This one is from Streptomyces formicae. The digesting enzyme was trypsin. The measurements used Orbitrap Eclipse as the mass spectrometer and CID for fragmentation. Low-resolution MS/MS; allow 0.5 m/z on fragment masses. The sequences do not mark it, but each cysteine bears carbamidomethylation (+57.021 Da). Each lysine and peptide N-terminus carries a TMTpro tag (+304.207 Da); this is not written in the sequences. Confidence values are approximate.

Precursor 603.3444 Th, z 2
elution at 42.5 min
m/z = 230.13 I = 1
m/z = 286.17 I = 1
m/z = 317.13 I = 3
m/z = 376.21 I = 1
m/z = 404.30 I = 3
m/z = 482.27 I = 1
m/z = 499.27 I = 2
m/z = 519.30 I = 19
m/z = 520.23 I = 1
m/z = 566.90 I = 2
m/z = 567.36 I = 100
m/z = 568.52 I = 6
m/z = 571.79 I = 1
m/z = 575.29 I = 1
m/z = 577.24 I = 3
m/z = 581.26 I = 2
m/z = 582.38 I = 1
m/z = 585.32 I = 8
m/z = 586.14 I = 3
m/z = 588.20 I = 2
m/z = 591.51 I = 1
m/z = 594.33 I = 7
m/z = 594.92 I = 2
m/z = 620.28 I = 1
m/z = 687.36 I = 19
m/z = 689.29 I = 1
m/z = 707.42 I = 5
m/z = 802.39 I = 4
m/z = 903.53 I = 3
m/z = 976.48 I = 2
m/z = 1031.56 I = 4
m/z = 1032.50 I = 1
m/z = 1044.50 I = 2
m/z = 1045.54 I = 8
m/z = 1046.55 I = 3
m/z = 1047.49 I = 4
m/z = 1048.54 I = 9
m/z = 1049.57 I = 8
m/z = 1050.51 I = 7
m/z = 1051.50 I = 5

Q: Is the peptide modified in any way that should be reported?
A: Negative.

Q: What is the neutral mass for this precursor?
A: Take the m/z, subtract 1.00728, multiply what remains by 2, and you get 1204.674 Da.

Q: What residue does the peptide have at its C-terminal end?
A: R, arginine.

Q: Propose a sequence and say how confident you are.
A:
  VDTSPVQR (confident, 99%)

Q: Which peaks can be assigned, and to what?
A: 687.36 (y6), 802.39 (y7), 404.30 (b1), 519.30 (b2), 707.42 (b4), 903.53 (b6), 1031.56 (b7), 594.33 (precursor-H2O^2), 520.23 (b2 isotope), 1032.50 (b7 isotope)

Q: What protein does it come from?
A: Peptidase (KY5_1083, A0A291Q2Y9), residues 202 to 209.

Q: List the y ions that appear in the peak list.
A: y6 and y7.